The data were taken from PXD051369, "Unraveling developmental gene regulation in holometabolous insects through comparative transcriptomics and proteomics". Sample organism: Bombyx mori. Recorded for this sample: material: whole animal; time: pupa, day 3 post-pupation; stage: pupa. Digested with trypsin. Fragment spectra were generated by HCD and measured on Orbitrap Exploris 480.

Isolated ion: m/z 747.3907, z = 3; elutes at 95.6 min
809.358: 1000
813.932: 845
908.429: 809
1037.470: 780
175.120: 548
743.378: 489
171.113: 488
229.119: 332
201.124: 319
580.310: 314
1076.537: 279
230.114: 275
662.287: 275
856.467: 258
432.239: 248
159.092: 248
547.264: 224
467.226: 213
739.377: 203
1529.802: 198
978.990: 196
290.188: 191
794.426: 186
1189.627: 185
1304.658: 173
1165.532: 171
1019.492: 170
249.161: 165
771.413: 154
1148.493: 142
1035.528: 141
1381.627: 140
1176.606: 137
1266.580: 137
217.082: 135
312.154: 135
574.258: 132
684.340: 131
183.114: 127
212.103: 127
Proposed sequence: VALSENPPKDLGYLYLYER [99%]
Modified residues: none | Chemical formula: C104H158N24O31 | Explained intensity: 36% | Backbone bonds with an ion: 11 of 18 | Organism: Bombyx mori | Observed mass: 2239.150 Da | Residues whose order the peaks leave open: V1-A2, S4-N6, P8-K9, G12-L14, Y17-E18
Fragment ions: y1 (175.120), y3 (467.226), y4 (580.310), y5 (743.378), y8 (1076.537), y9 (1189.627), y10 (1304.658), y12 (1529.802), y13 2+ (813.932), y16 2+ (978.990), y17 2+ (1035.528), b2 (171.113)